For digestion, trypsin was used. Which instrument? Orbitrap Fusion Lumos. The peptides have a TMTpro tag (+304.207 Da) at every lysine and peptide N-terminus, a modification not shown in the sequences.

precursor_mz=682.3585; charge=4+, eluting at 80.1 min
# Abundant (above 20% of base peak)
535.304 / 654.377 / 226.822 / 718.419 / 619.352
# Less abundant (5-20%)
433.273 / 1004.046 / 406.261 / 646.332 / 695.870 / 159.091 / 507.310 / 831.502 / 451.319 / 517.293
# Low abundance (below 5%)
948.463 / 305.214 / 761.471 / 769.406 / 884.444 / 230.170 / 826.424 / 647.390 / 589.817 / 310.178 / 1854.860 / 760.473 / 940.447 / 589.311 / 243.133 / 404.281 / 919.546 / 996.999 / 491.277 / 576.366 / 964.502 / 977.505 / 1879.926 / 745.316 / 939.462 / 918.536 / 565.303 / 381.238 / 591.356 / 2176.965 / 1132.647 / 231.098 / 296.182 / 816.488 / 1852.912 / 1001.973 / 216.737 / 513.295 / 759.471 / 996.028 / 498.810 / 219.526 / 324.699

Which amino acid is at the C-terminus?
Residue: lysine (K).

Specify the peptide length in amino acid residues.
17 residues in total.

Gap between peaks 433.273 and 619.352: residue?
Difference 186.079, in line with tryptophan (W) (residue mass 186.079).

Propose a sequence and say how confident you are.
QWVIEDNFVNGRPDWDK (prob. 99%)

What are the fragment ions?
718.419 (b3+), 619.352 (b2+), 433.273 (b1+), 646.332 (y8++), 695.870 (y9++), 159.091 (W immonium), 831.502 (b4+), 451.319 (y1+), 948.463 (y13++), 305.214 (intact tag), 769.406 (y10++), 826.424 (y11++), 589.817 (y7++ 13C), 589.311 (y7++), 964.502 (y5+), 939.462 (y13-H2O++), 591.356 (a2+)

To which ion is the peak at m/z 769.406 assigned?
The m/z 769.406 peak is y10++, meaning the last 10 residues (FVNGRPDWDK), charge 2+.

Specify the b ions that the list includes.
b1, b2, b3 and b4.

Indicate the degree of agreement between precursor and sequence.
The calculated m/z equals 682.3600; accordingly, the error equals -2.2 ppm.